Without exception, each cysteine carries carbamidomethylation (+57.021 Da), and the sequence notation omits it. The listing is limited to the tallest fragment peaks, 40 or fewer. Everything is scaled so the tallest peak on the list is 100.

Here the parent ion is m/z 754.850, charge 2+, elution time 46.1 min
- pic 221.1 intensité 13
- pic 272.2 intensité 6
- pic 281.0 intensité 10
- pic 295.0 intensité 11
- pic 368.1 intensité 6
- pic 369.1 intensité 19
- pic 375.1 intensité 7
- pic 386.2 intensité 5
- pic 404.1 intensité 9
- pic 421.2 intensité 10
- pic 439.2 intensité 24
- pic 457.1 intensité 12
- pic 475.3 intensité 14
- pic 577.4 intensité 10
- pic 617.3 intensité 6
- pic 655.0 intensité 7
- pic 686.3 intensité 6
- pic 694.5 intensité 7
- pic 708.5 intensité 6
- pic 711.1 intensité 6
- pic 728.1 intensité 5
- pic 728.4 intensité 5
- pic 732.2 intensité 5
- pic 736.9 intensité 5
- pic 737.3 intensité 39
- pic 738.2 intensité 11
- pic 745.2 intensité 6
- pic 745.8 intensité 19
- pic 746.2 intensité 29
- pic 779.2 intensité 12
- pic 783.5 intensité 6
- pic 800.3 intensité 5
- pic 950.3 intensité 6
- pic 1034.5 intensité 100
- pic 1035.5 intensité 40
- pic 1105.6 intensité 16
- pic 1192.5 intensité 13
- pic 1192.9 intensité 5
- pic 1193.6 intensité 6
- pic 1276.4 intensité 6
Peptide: STGASAPAAAM(+15.99)DSSLR, strong, 85%
Share of listed intensity explained: 47% | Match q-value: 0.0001 | Source protein: Peptidase S59 domain-containing protein (AB1Y20_002790, A0AB34JCT1) | Protein positions: 656-671
Ion assignments: y3 +SLR at 375.1, y5 +DS at 577.4, y10 at 1034.5, y11 +A at 1105.6, y12 +S at 1192.5, b5 at 404.1, b6 +A at 475.3, b5-H2O at 386.2, b6-H2O at 457.1, a9 at 686.3, parent-H2O++ at 745.8, y10 isotope at 1035.5

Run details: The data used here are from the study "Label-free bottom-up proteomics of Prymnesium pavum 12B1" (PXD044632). The biological material was derived from Prymnesium parvum. Sample conditions: strain: 12B1; material: lyophilized cell pellet; extract: tryptic peptides (urea/SDS lysate). The digesting enzyme was trypsin. Measured on Orbitrap Fusion (CID). Fragment masses are of low resolution, good to about 0.5 m/z.